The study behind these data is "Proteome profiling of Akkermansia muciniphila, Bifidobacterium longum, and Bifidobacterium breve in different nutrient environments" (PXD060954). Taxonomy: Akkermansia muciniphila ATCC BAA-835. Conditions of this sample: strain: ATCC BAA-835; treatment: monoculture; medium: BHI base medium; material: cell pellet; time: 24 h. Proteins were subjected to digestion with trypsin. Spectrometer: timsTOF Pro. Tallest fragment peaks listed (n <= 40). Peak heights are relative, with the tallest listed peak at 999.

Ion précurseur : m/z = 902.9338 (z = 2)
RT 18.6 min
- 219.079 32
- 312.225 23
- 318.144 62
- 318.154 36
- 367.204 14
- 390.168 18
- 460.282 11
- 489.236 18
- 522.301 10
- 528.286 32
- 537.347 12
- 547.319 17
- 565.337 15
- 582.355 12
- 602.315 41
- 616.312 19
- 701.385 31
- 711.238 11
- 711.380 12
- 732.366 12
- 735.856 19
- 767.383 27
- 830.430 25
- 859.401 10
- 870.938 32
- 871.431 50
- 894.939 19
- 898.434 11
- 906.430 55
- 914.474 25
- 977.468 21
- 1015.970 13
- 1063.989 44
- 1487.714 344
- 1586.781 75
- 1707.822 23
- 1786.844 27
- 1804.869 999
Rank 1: AM[Oxidation]VPLSEM[Oxidation]FGYSTAIR, probability 90%
PTMs: oxidation on M2 and oxidation on M8
Calculated monoisotopic mass: 1803.8535 Da
Error: -0.3 ppm
Intensity explained: 29%
Cleavages seen: 6 of 15
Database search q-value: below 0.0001
Protein match: Elongation factor G (fusA, B2UMU2)
Position in protein: 667-682
Organism: Akkermansia muciniphila
Measured neutral mass: 1803.853 Da
Fragment assignments:
219.08,b2+
318.14,b3+
460.28,y4+
528.29,b5+
547.32,y5+
735.86,y13-NH3++
870.94,precursor-CH4SO++
914.47,y8+
1487.71,y13+
1586.78,y14+
Looks chimeric with: VPYEIVEAPNGDAYIR [z=2] - b4+ 489.24, y4+ 522.30, b5+ 602.32, b6+ 701.39, b7+ 830.43